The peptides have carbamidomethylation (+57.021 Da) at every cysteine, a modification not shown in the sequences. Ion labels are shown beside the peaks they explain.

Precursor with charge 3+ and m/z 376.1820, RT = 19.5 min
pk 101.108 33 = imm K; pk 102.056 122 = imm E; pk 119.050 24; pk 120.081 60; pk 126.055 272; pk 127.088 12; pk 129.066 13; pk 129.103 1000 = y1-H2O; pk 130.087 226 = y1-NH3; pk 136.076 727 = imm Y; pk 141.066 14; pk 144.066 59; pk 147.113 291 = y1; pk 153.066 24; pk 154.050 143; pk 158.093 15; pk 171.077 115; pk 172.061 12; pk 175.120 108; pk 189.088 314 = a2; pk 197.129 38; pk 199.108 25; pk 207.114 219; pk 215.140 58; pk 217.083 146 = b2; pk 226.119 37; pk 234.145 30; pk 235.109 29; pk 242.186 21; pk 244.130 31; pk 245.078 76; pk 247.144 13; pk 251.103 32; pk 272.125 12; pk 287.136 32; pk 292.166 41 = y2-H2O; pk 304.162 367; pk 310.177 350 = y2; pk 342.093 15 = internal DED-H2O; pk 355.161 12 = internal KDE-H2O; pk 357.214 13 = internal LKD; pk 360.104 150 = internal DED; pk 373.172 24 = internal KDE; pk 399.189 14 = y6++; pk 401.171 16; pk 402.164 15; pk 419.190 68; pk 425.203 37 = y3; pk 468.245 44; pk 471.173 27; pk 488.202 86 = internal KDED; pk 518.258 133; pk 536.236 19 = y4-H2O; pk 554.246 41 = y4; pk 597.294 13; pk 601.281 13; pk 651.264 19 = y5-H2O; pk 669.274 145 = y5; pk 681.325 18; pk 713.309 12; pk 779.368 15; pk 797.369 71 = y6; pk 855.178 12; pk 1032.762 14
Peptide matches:
1) SELKDEDYK (confidence 0.99)
Modifications: none
Elemental formula: C48H75N11O20
Precursor mass error: +4.6 ppm
Protein match: Chaperone protein HtpG (htpG, A0AA87NRT2)
Location: 253-261
Observed mass: 1125.524 Da
Residues the ladder does not order: S1-E2

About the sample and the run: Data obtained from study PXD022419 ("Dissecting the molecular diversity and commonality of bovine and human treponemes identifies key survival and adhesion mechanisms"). Cell pellets lysed in SDS/DTT with heating and sonication, FASP digestion with trypsin, desalted; nanoLC on a 50 cm C18 column with a 90 min gradient; Q Exactive data-dependent top-10 HCD. The sample was digested using trypsin. Measured on Q Exactive.